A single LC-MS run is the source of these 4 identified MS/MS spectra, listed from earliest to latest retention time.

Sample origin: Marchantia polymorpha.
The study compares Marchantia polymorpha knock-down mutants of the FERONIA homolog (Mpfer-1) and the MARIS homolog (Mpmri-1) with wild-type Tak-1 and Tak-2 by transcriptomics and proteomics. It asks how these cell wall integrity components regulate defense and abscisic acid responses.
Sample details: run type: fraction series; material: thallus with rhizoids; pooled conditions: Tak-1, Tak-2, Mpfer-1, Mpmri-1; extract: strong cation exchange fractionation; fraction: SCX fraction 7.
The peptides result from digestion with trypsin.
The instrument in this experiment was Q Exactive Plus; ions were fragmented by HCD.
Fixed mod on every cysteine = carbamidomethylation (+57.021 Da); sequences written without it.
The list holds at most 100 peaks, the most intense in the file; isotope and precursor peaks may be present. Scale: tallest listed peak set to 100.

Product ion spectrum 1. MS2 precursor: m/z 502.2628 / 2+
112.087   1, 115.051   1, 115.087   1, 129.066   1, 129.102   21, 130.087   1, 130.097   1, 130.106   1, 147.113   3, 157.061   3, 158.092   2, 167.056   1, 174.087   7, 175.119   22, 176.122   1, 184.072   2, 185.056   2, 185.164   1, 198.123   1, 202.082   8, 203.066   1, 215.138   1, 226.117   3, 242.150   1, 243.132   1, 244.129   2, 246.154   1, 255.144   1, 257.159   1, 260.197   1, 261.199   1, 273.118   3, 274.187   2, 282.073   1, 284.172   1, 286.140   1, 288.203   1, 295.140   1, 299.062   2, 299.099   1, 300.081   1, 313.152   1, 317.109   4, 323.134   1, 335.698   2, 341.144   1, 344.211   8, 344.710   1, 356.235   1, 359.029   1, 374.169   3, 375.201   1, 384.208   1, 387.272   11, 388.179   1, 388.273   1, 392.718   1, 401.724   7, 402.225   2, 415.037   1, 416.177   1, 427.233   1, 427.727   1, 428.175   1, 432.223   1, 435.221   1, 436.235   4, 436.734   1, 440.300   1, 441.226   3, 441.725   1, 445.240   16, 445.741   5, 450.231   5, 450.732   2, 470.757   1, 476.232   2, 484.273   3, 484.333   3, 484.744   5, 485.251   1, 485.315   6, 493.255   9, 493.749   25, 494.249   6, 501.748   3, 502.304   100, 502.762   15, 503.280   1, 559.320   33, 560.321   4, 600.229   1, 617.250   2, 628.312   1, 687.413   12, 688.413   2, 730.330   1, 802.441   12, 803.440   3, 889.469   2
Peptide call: NSDKGDLVR
Assignment confidence: very strong, 99%
PTMs: none
Chemical formula: C40H70N14O16
Taxon: Marchantia polymorpha
Neutral mass: 1002.511 Da
Annotated peaks: 175.119: y1, 274.187: y2, 387.272: y3, 559.320: y5, 687.413: y6, 344.211: y6^2, 802.441: y7, 401.724: y7^2, 889.469: y8, 445.240: y8^2, 202.082: b2, 317.109: b3, 617.250: b6, 730.330: b7, 158.092: y1-17, 257.159: y2-17, 335.698: y6-17^2, 392.718: y7-18^2, 436.235: y8-18^2, 184.072: b2-18, 185.056: b2-17, 299.099: b3-18, 300.081: b3-17, 428.175: b4-17, 600.229: b6-17, 174.087: a2, 493.255: prec-18^2, 493.749: prec-17^2, 203.066: int. SD, 244.129: int. DK, 286.140: int. GDL, 388.179: int. SDKG, 416.177: int. DKGD, 112.087: Imm-R-17, 176.122: y1+i, 344.710: y6^2+i, 388.273: y3+i, 402.225: y7^2+i, 436.734: y8-18^2+i, 445.741: y8^2+i, 494.249: prec-17^2+i, 560.321: y5+i, 688.413: y6+i, 803.440: y7+i

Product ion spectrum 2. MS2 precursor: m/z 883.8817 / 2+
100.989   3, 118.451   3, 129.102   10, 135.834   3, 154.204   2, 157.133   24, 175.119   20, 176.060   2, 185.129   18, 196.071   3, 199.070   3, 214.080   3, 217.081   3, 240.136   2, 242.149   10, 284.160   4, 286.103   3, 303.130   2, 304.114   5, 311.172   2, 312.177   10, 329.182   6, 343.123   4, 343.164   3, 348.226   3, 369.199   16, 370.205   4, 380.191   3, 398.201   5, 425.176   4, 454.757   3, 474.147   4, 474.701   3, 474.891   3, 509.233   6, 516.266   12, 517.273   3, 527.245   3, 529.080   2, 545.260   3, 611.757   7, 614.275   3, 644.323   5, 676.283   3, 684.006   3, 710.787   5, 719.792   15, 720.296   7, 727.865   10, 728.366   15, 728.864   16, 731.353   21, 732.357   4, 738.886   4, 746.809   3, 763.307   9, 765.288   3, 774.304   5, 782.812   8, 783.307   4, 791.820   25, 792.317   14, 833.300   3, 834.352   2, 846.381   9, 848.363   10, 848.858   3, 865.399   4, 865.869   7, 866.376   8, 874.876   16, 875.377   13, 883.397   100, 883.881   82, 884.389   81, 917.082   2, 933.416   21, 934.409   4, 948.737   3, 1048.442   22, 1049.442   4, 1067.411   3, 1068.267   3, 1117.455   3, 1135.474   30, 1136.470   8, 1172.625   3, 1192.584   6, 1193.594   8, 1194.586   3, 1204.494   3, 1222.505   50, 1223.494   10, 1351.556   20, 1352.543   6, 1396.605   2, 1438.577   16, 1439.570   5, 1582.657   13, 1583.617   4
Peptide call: ALGSSESSDSDSQFGHR
Assignment confidence: very strong, 99%
PTMs: none
Chemical formula: C70H107N23O31
Neutral mass: 1765.749 Da
Annotated peaks: 175.119: y1, 312.177: y2, 369.199: y3, 516.266: y4, 644.323: y5, 731.353: y6, 846.381: y7, 933.416: y8, 1048.442: y9, 1135.474: y10, 1222.505: y11, 611.757: y11^2, 1351.556: y12, 676.283: y12^2, 1438.577: y13, 719.792: y13^2, 763.307: y14^2, 791.820: y15^2, 848.363: y16^2, 185.129: b2, 242.149: b3, 329.182: b4, 545.260: b6, 834.352: b9, 1117.455: y10-18, 1204.494: y11-18, 710.787: y13-18^2, 782.812: y15-18^2, 311.172: b4-18, 398.201: b5-18, 527.245: b6-18, 614.275: b7-18, 157.133: a2, 874.876: prec-18^2, 883.881: prec^2, 199.070: int. SE-18, 217.081: int. SE, 286.103: int. SSE-18, 304.114: int. SSE, 370.205: y3+i, 517.273: y4+i, 720.296: y13^2+i, 732.357: y6+i, 783.307: y15-18^2+i, 792.317: y15^2+i, 848.858: y16^2+i, 875.377: prec-18^2+i, 884.389: prec^2+i, 1049.442: y9+i, 1136.470: y10+i, 1439.570: y13+i

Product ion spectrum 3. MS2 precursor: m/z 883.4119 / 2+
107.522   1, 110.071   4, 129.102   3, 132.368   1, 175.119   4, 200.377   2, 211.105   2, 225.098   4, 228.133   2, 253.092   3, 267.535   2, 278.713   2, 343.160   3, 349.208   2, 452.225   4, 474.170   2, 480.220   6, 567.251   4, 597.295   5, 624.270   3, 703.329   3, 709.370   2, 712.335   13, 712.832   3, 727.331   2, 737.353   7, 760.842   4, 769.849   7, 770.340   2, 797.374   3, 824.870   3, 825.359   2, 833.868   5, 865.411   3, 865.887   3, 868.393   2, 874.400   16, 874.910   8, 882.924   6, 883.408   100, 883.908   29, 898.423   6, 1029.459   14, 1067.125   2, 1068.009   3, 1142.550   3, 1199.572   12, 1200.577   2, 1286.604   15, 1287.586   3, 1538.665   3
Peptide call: VQDHSGIMTAETGTYR
Assignment confidence: very strong, 99%
PTMs: none
Chemical formula: C73H116N22O27S
Taxon: Marchantia polymorpha
Neutral mass: 1764.809 Da
Annotated peaks: 175.119: y1, 597.295: y5, 797.374: y7, 898.423: y8, 1029.459: y9, 1142.550: y10, 1199.572: y11, 1286.604: y12, 712.335: y13^2, 1538.665: y14, 769.849: y14^2, 833.868: y15^2, 228.133: b2, 343.160: b3, 480.220: b4, 567.251: b5, 624.270: b6, 737.353: b7, 868.393: b8, 703.329: y13-18^2, 760.842: y14-18^2, 824.870: y15-18^2, 825.359: y15-17^2, 211.105: b2-17, 452.225: a4, 874.400: prec-18^2, 883.408: prec^2, 225.098: int. HS, 253.092: int. DH, 110.071: Imm-H, 712.832: y13^2+i, 883.908: prec^2+i, 1200.577: y11+i

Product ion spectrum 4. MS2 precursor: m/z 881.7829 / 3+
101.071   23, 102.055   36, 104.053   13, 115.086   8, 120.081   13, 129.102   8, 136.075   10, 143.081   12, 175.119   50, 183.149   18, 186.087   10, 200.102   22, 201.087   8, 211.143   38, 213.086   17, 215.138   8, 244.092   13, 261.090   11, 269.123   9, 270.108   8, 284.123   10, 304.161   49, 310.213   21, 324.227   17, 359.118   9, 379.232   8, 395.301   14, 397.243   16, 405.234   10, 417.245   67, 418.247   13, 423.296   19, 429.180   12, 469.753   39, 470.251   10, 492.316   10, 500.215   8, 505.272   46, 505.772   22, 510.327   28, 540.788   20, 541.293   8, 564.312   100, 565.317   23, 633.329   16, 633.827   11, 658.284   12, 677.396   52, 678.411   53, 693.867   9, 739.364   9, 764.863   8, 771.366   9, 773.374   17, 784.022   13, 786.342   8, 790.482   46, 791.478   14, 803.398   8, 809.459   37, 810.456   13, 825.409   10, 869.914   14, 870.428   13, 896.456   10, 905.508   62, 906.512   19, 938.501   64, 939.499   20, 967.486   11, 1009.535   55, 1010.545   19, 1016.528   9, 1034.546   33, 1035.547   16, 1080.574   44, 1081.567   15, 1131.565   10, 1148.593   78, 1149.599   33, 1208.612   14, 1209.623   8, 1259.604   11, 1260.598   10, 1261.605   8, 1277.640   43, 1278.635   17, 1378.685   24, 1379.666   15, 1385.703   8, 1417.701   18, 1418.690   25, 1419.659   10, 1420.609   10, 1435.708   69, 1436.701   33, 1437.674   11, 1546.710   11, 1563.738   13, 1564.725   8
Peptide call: IPLVSPAMEAAQGTENEDLLFLER
Assignment confidence: strong, 90%
Alternative assignments: PILVSPAMEAAQGTENEDLLFLER - very weak, 10%
These differ by one swap of neighbours.
PTMs: none
Chemical formula: C116H187N29O39S
Neutral mass: 2642.327 Da
Annotated peaks for the first candidate: 175.119: y1, 304.161: y2, 417.245: y3, 564.312: y4, 677.396: y5, 790.482: y6, 905.508: y7, 1034.546: y8, 1148.593: y9, 1277.640: y10, 1378.685: y11, 1435.708: y12, 211.143: b2, 324.227: b3, 423.296: b4, 510.327: b5, 678.411: b7, 809.459: b8, 938.501: b9, 1009.535: b10, 1080.574: b11, 1016.528: y8-18, 1131.565: y9-17, 1417.701: y12-18, 1418.690: y12-17, 773.374: y13-18^2, 492.316: b5-18, 183.149: a2, 395.301: a4, 115.086: int. AA-28, 143.081: int. AA, 186.087: int. QG, 200.102: int. AQ, 201.087: int. EA, 244.092: int. EN, 261.090: int. ME, 310.213: int. PLV, 359.118: int. NED, 397.243: int. PLVS, 429.180: int. PAME, 500.215: int. PAMEA, 101.071: Imm-Q, 102.055: Imm-E, 104.053: Imm-M, 120.081: Imm-F, 418.247: y3+i, 565.317: y4+i, 810.456: b8+i, 906.512: y7+i, 939.499: b9+i, 1010.545: b10+i, 1035.547: y8+i, 1149.599: y9+i, 1278.635: y10+i, 1436.701: y12+i